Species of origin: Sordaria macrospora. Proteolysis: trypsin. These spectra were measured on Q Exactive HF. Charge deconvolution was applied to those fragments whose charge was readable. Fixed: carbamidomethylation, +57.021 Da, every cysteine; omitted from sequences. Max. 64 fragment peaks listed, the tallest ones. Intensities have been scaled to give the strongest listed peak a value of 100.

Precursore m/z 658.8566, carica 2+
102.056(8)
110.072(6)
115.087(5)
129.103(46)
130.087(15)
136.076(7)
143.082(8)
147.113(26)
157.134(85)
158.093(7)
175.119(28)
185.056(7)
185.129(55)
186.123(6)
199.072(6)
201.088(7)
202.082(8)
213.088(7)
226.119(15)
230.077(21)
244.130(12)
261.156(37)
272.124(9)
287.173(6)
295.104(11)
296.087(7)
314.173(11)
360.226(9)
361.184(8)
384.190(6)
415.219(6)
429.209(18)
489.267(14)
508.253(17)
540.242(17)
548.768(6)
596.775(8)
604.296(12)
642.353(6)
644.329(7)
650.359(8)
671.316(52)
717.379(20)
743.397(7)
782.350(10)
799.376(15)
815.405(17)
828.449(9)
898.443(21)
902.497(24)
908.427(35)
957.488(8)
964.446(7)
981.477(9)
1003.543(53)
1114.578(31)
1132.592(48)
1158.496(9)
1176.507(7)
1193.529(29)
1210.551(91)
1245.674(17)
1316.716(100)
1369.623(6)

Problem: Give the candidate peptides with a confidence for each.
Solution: ALETGKLDEVNK
Est. probability: 99%

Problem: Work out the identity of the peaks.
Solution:
| m/z | ion |
|---|---|
| 102.056 | Imm-E |
| 129.103 | y1-H2O |
| 130.087 | y1-NH3 |
| 147.113 | y1 |
| 157.134 | a2 |
| 185.129 | b2 |
| 186.123 | int(GK) |
| 244.130 | y2-NH3 |
| 261.156 | y2 |
| 287.173 | int(TGK) |
| 314.173 | b3 |
| 360.226 | y3 |
| 415.219 | b4 |
| 489.267 | y4 |
| 604.296 | y5 |
| 717.379 | y6 |
| 828.449 | b8 |
| 902.497 | y8 |
| 957.488 | b9 |
| 1003.543 | y9 |
| 1114.578 | y10-H2O |
| 1132.592 | y10 |
| 1245.674 | y11 |
| 1316.716 | precursor |

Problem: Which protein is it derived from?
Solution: Hsp90 chaperone protein kinase-targeting subunit (SMACR_01906, A0A8S8ZTC9), residues 419 to 430.

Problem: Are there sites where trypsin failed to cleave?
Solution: 1 skipped, after K6.

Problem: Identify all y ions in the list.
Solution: y1, y2, y3, y4, y5, y6, y8, y9, y10 and y11.